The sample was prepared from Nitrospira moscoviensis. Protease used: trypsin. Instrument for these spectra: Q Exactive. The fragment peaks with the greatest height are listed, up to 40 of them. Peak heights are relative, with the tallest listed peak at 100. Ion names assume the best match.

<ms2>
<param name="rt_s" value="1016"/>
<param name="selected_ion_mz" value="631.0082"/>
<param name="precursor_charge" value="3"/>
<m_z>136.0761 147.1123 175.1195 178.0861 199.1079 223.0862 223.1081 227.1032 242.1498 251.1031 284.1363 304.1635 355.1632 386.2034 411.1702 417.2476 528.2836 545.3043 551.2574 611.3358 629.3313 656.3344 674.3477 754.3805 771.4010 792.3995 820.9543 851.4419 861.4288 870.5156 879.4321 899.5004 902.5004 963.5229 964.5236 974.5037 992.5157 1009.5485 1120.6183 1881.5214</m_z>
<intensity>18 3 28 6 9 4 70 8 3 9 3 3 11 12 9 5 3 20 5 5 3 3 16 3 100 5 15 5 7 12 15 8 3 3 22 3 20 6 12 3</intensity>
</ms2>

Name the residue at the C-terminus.
Arginine [R].

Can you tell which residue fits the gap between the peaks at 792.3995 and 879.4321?
The gap amounts to 87.0326; the matching residue is serine (S) at residue mass 87.0320.

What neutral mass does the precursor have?
Neutral mass = 3 × (m/z − 1.00728) = 1890.003 Da.

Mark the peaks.
175.1195 -> y1 | 304.1635 -> y2 | 417.2476 -> y3 | 545.3043 -> y4 | 674.3477 -> y5 | 771.4010 -> y6 | 386.2034 -> y6(2+) | 899.5004 -> y7 | 820.9543 -> y14(2+) | 902.5004 -> y15(2+) | 251.1031 -> b2 | 551.2574 -> b5 | 792.3995 -> b7 | 879.4321 -> b8 | 992.5157 -> b9 | 1120.6183 -> b10 | 528.2836 -> y4-NH3 | 656.3344 -> y5-H2O | 754.3805 -> y6-NH3 | 861.4288 -> b8-H2O | 974.5037 -> b9-H2O | 223.1081 -> a2 | 851.4419 -> a8 | 964.5236 -> a9 | 199.1079 -> internal-PE-CO | 227.1032 -> internal-PE | 242.1498 -> internal-IQ | 355.1632 -> internal-PEQ | 136.0761 -> Y immonium

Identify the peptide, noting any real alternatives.
SYSGRIQSLKPEQIER
Conf.: very high, 99%
Lower-ranked matches: none